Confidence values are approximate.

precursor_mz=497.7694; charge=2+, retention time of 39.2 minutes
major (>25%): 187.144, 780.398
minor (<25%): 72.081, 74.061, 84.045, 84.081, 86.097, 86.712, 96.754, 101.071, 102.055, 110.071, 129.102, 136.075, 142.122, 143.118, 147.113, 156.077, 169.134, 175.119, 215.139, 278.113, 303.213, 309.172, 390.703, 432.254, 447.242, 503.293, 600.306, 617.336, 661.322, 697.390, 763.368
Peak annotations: 175.119 -> y1, 303.213 -> y2, 432.254 -> y3, 503.293 -> y4, 617.336 -> y5, 309.172 -> y5^2, 780.398 -> y6, 390.703 -> y6^2, 447.242 -> y7^2, 215.139 -> b2, 600.306 -> y5-NH3, 763.368 -> y6-NH3, 74.061 -> a1, 187.144 -> a2, 278.113 -> int. YN, 84.045 -> imm(E-H2O), 84.081 -> imm(K-NH3), 86.097 -> imm(L/I), 102.055 -> imm(E), 136.075 -> imm(Y)
Leading candidate: TIYNAEKR
Confidence in the match: 99%
Modifications: none | Theoretical neutral mass: 993.5243 Da | Cleavages seen: 7 of 7 | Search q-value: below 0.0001 | Protein: 40S ribosomal protein S15a (TRIADDRAFT_36840, B3SDQ2) | Location: 13-20 | Observed mass: 993.524 Da | Residues the ladder does not order: none

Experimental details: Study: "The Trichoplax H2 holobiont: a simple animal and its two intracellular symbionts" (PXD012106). The sample comes from Trichoplax sp. H2. Experimental condition: material: whole animals. Digestion: trypsin. The peptide ions were fragmented by HCD; the mass spectrometer was Q Exactive.